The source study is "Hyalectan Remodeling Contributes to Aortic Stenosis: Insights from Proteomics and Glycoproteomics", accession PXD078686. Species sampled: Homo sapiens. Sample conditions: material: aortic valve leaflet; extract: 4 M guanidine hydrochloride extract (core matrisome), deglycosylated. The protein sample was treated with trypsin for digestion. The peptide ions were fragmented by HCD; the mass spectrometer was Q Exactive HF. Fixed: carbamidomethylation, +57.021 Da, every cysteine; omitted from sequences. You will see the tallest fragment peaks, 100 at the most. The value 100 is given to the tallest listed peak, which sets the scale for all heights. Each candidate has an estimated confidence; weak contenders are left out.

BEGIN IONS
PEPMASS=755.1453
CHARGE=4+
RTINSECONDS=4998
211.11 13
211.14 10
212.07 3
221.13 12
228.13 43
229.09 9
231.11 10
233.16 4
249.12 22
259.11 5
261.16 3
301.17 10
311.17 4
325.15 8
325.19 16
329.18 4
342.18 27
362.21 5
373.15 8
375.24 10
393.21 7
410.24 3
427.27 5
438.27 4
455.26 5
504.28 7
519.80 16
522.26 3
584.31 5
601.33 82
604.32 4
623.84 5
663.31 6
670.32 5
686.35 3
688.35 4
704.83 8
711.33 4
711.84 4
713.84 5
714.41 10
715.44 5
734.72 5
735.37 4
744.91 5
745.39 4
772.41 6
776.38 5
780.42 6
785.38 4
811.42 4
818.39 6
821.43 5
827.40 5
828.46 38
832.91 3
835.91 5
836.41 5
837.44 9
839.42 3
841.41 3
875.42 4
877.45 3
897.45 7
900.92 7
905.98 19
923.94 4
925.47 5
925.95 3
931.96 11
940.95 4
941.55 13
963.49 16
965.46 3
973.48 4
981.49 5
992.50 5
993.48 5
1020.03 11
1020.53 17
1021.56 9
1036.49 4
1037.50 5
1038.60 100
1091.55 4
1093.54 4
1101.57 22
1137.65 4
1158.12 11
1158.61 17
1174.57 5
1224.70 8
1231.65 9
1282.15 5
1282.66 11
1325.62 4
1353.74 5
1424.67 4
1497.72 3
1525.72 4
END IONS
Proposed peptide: LNNLTFLYLDHNALESVPLNLPESLR plus a sodium ion in place of a proton (+21.982 Da), site not determined (prob. 90%)
Source protein: Mimecan (OGN, P20774)
Taxon: Homo sapiens
Observed mass: 3016.552 Da
Peak assignments: 375.24 [y3 +SLR], 504.28 [y4 +E], 601.33 [y5 +P], 301.17 [y5 2+], 714.41 [y6 +L], 828.46 [y7 +N], 941.55 [y8 +L], 1038.60 [y9 +P], 519.80 [y9 2+], 1137.65 [y10 +V], 1224.70 [y11 +S], 688.35 [y12 2+ +E[+21.9819]], 744.91 [y13 2+ +L], 780.42 [y14 2+ +A], 837.44 [y15 2+ +N], 905.98 [y16 2+ +H], 604.32 [y16 3+], 963.49 [y17 2+ +D], 1020.03 [y18 2+ +L], 1101.57 [y19 2+ +Y], 734.72 [y19 3+], 1158.12 [y20 2+ +L], 772.41 [y20 3+], 1231.65 [y21 2+ +F], 821.43 [y21 3+], 1282.15 [y22 2+ +T], 228.13 [b2 +LN], 342.18 [b3 +N], 455.26 [b4 +L], 897.45 [b15 2+], 940.95 [b16 2+ +S], 584.31 [y5-NH3], 811.42 [y7-NH3], 1021.56 [y9-NH3], 211.11 [b2-NH3], 325.15 [b3-NH3], 686.35 [b6-NH3], 931.96 [b16-H2O 2+], 981.49 [b17-H2O 2+], 427.27 [a4], 211.14 [internal-PL], 221.13 [internal-TF-CO], 229.09 [internal-NN], 231.11 [internal-TF-H2O], 233.16 [internal-FL-CO], 249.12 [internal-TF], 261.16 [internal-FL], 311.17 [internal-NLT-H2O], 325.19 [internal-PLN], 329.18 [internal-NLT], 362.21 [internal-LTF], 1020.53 [y18 2+ iso1], 1282.66 [y22 2+ iso1]